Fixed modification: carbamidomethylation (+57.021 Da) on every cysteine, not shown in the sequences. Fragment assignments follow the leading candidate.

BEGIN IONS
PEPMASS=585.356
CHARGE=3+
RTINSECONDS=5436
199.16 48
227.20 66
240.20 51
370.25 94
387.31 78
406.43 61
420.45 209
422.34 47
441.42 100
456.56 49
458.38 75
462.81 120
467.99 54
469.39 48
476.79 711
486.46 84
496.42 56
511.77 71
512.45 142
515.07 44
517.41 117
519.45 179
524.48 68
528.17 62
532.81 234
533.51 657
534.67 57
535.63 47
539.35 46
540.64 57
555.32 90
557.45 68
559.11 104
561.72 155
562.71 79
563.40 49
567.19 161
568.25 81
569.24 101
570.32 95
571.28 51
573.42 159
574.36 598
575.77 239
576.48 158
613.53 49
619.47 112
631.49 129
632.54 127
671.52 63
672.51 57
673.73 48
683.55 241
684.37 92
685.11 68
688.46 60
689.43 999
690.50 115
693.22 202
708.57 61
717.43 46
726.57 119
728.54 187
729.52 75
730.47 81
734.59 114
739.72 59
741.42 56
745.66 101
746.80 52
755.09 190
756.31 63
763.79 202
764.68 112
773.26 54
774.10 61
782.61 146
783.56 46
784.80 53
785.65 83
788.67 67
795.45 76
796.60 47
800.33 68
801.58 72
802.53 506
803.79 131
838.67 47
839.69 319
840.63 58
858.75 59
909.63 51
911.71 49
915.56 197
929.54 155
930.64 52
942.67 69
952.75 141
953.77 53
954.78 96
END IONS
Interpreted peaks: y3 +ANR[Label:13C(6)15N(4)] (370.25), y4 +F (517.41), y5 +G (574.36), y6 +D (689.43), y7 +L (802.53), y8 +I (915.56), y8++ (458.38), y14++ (774.10), b4 (441.42), b6 +TA (613.53), b7 +L (726.57), b8 +I (839.69), b8++ (420.45), b9 +I (952.75), b9++ (476.79), b10++ +L (533.51), b12++ +DG (619.47), b13++ +F (693.22), b14++ +A (728.54), b15++ +N (785.65), b7-H2O (708.57), y6 iso1 (690.50), b8 iso1 (840.63), b9 iso1 (953.77)
Candidate: AK[Label:13C(6)15N(2)]K[Label:13C(6)15N(2)]PTALIILDGFANR[Label:13C(6)15N(4)]
Confidence in the match: secure, 99%
Mods: a heavy SILAC label on K2, a heavy SILAC label on K3 and a heavy SILAC label on R16
Chemical formula: C61[13C]18H134N14[15N]8O21
Theoretical neutral mass: 1753.0461 Da
Matched intensity: 46%
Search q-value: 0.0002
Observed mass: 1753.046 Da

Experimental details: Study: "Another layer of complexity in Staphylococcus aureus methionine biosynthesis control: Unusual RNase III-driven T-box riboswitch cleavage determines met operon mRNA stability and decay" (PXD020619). Derived from Staphylococcus aureus subsp. aureus str. Newman. The protease used was trypsin. The technique used to fragment the peptides was CID. Fragment masses are of low resolution, good to about 0.5 m/z.